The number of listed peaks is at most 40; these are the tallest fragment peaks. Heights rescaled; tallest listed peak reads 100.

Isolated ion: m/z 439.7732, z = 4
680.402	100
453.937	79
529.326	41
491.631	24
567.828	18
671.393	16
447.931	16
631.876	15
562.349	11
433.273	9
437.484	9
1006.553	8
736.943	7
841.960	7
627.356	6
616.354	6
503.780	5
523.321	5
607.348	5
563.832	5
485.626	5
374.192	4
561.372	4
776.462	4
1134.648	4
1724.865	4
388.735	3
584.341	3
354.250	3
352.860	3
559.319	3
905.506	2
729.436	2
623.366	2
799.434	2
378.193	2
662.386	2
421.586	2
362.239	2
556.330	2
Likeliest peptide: AVLLPKKTESQKAKSK (0.99)
Mods: none
Theoretical neutral mass: 1755.0618 Da
Precursor error: +1.1 ppm
Intensity explained: 81%
Source protein: Histone H2A (Cadr_000029224, A0A5N4C5Y0)
Location: 113-128
Measured neutral mass: 1755.064 Da
Order not fixed by the main ion series: S10-Q11, K14-K16
Peak identities: y3+ +KSK 362.239, y4+ +A 433.273, y5+ +K 561.372, y7+ +SQ 776.462, y7++ 388.735, y8+ +E 905.506, y9+ +T 1006.553, y9++ 503.780, y10+ +K 1134.648, y10++ 567.828, y11++ +K 631.876, y11+++ 421.586, y12++ +P 680.402, y12+++ 453.937, y13++ +L 736.943, y13+++ 491.631, y14+++ +L 529.326, y15+++ +V 562.349, y10-NH3++ 559.319, y11-NH3++ 623.366, y12-H2O++ 671.393, int(PKK) 354.250, int(PKKTE) 584.341

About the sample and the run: Sample organism: Camelus dromedarius. Data were acquired on peptides that had not been treated with a protease. The instrument was impact HD.